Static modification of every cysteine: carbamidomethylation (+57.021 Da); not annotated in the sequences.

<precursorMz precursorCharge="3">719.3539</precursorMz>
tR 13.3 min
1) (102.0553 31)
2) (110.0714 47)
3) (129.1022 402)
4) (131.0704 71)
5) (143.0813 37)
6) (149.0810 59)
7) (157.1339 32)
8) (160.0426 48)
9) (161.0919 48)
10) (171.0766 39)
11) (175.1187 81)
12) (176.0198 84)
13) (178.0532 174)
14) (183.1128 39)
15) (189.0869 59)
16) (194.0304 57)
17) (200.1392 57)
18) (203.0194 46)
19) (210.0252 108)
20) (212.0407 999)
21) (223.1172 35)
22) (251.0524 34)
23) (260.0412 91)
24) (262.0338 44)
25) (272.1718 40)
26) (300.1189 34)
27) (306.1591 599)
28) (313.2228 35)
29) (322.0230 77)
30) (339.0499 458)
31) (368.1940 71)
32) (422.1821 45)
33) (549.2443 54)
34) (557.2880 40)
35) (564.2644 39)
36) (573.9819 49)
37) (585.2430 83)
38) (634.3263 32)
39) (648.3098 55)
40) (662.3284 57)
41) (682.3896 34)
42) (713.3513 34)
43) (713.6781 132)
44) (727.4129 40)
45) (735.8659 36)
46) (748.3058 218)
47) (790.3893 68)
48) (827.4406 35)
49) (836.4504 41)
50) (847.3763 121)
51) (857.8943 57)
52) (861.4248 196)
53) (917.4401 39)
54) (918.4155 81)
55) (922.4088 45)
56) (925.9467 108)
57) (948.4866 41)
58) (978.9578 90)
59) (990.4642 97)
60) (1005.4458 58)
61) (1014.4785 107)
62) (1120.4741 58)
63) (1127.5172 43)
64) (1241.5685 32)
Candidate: KALEDETKNHEAQIQDMR (0.99)
Modified residues: none
Matched intensity: 35%
Bond coverage: 15 of 17
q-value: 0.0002
From protein: Myosin-10 (Myh10, Q61879)
Protein positions: 1181-1198
Organism: Mus musculus
Assignments: 306.1591 y2, 861.4248 y7, 713.6781 precursor-NH3+++, 925.9467 b16++, 1014.4785 y17++, 990.4642 y8, 978.9578 y16++, 175.1187 y1, 790.3893 y6, 662.3284 y5, 200.1392 b2, 857.8943 y14++, 648.3098 b11++, 549.2443 y4, 110.0714 imm H, 922.4088 y15++, 1127.5172 y9, 557.2880 b5, 183.1128 b2-NH3, 564.2644 y9++, 917.4401 b16-NH3++, 735.8659 y12++, 313.2228 b3, 713.3513 precursor-H2O+++, 1241.5685 y10, 102.0553 imm E

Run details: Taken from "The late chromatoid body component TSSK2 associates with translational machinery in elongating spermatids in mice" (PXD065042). The sample was obtained from Mus musculus. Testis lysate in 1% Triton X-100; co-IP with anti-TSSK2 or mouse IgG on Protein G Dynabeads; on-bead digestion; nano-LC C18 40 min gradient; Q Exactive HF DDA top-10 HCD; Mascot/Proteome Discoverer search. Conditions of this sample: strain: C57BL/6; material: testis lysate; treatment: anti-TSSK2 immunoprecipitation; extract: co-immunoprecipitation on Protein G beads. The protein sample was treated with trypsin for digestion. MS/MS on Q Exactive HF, fragmentation by HCD.